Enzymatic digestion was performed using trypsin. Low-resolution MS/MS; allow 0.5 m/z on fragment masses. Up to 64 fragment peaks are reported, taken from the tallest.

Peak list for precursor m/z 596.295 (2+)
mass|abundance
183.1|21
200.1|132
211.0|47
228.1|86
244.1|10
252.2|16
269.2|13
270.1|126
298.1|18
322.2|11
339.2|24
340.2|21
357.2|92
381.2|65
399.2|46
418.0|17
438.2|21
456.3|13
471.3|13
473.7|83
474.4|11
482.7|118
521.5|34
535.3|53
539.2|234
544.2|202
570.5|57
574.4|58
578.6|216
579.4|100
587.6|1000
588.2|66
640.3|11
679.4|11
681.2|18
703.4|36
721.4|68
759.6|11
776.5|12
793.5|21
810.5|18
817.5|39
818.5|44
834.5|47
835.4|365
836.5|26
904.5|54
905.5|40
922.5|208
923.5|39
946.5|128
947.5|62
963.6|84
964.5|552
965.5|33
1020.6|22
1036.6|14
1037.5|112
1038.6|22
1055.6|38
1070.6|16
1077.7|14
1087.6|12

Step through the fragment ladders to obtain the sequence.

The precursor has m/z 596.295 and charge 2+, which gives a neutral mass of 1190.575 Da.

y ladder, read from the C-terminal end, beginning with water plus a proton (19.018):
y2 270.1: +251.1 = a gap consistent with H + N
y3 399.2: +129.1 = E
y ion 535.3: +136.1 = a stretch of undetermined residues
y ion 721.4: +186.1 = a gap consistent with W, or A + D, or E + G, or S + V
y ion 835.4: +114.0 = N
y ion 964.5: +129.1 = E
Delta mass, final y ion to intact peptide (MH+): 227.1 = a gap consistent with A + R, or K/Q + V, or L/I + N

The b ions, taken from the N-terminus, build up from a proton (1.007):
b2 228.1: +227.1 = a gap consistent with A + R, or K/Q + V, or L/I + N
b3 357.2: +129.1 = E
b4 471.3: +114.1 = N
b ion 793.5: +322.2 = a stretch of undetermined residues
b ion 922.5: +129.0 = E
b ion 1037.5: +115.0 = D
From the end of the b ladder to the whole peptide (MH+, less water): 136.1 = a stretch of undetermined residues

Putting the steps together: [227.1]EN[186.1][136.1]ED[136.1]. This is not a full sequence.

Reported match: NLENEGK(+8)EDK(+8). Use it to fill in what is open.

227.1 = NL (calculated 227.127)
186.1 = EG (calculated 186.064)
136.1 = K(+8) (calculated 136.109)
136.1 = K(+8) (calculated 136.109)
Peptide mass: 1190.575 Da (calculated).

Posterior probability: 99%
Fragment ions: 587.6: precursor-H2O++, 964.5: y(8)+, 835.4: y(7)+, 539.2: y(9)++, 922.5: b(8)+, 200.1: a(2)+, 946.5: y(8)-H2O+, 270.1: y(2)+, 482.7: y(8)++, 1037.5: b(9)+, 357.2: b(3)+, 228.1: b(2)+, 473.7: y(8)-H2O++, 721.4: y(6)+, 381.2: y(3)-H2O+, 574.4: y(5)-H2O+, 904.5: b(8)-H2O+, 535.3: y(4)+, 211.0: b(2)-NH3+, 399.2: y(3)+, 818.5: y(7)-NH3+, 923.5: b(8)+ isotope, 817.5: y(7)-H2O+, 703.4: y(6)-H2O+, 965.5: y(8)+ isotope, 836.5: y(7)+ isotope, 339.2: b(3)-H2O+, 1020.6: b(9)-NH3+, 1038.6: b(9)+ isotope, 793.5: b(7)+, 471.3: b(4)+